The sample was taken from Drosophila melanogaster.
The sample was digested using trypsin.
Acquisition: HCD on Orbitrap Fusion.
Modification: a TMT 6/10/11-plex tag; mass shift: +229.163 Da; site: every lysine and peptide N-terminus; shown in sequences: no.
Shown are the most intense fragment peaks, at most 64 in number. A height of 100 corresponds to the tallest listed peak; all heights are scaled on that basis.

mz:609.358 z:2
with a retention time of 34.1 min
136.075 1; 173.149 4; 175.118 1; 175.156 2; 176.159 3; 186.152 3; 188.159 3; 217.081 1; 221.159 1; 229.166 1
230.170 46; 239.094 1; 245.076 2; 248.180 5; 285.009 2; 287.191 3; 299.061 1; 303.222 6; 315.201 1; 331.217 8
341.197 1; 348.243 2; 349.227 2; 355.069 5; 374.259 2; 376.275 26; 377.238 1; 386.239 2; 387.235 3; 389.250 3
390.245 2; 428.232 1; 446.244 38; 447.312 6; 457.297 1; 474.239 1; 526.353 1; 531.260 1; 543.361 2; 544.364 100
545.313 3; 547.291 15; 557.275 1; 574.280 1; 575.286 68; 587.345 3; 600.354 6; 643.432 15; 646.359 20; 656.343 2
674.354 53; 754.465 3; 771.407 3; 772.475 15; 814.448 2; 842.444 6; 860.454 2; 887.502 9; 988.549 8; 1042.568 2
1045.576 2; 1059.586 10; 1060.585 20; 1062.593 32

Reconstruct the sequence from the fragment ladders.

The 2+ precursor at m/z 609.358 corresponds to a neutral mass of 1216.701 Da.

y ions: C-terminus first, starting mass water plus a proton (19.018):
y1 376.275: +357.257 = K(+229.16)
y2 447.312: +71.037 = A
y3 544.364: +97.052 = P
y4 643.432: +99.068 = V
y5 772.475: +129.043 = E
y6 887.502: +115.027 = D
The whole peptide (MH+) lies 330.21 above the last y ion, matching T with the terminal +229.16

b ladder (N-terminus first), start = proton (1.007):
b1 331.217: +330.210 = T with the terminal +229.16
b2 446.244: +115.027 = D
b3 575.286: +129.042 = E
b4 674.354: +99.068 = V
b5 771.407: +97.053 = P
b6 842.444: +71.037 = A
What is left from the last b ion to MH+ less water: 357.25 = K(+229.16)

The peptide TDEVPAK is the match, with a theoretical mass of 1216.707 Da.

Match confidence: 0.99
Fragment annotation: {"217.08": "internal DE-CO", "230.17": "tag ion", "245.08": "internal DE", "303.22": "a1", "331.22": "b1", "376.28": "y1", "428.23": "b2-H2O", "446.24": "b2", "447.31": "y2", "526.35": "y3-H2O", "544.36": "y3", "547.29": "a3", "557.28": "b3-H2O", "575.29": "b3", "600.35": "precursor-H2O^2+", "643.43": "y4", "646.36": "a4", "656.34": "b4-H2O", "674.35": "b4", "754.47": "y5-H2O", "771.41": "b5", "772.48": "y5", "814.45": "a6", "842.44": "b6", "887.50": "y6"}